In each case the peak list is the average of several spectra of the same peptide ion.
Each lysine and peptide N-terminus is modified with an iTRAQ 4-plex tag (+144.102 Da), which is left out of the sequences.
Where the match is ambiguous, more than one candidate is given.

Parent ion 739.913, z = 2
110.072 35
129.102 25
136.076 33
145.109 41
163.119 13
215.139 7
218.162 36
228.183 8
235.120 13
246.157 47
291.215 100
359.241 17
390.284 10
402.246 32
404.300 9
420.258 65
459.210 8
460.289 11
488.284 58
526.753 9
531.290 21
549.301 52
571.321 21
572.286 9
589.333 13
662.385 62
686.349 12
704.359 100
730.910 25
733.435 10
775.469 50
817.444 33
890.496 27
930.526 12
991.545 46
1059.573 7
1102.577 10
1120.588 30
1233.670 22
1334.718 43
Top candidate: TIETDILEEK
Confidence: 99%
Calculated mass: 1477.8119 Da | Intensity explained: 81% | Residues the ladder does not order: none
Fragment matches:
m/z 291.215: y(1)
m/z 420.258: y(2)
m/z 549.301: y(3)
m/z 662.385: y(4)
m/z 775.469: y(5)
m/z 890.496: y(6)
m/z 991.545: y(7)
m/z 1120.588: y(8)
m/z 1233.670: y(9)
m/z 246.157: b(1)
m/z 359.241: b(2)
m/z 488.284: b(3)
m/z 589.333: b(4)
m/z 704.359: b(5)
m/z 817.444: b(6)
m/z 930.526: b(7)
m/z 1059.573: b(8)
m/z 402.246: y(2)-H2O
m/z 531.290: y(3)-H2O
m/z 1102.577: y(8)-H2O
m/z 571.321: b(4)-H2O
m/z 686.349: b(5)-H2O
m/z 218.162: a(1)
m/z 460.289: a(3)
m/z 730.910: prec-H2O++
m/z 459.210: internal-IETD
m/z 145.109: intact tag

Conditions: The sample under study is from Plasmodium falciparum. Fragmentation type: HCD.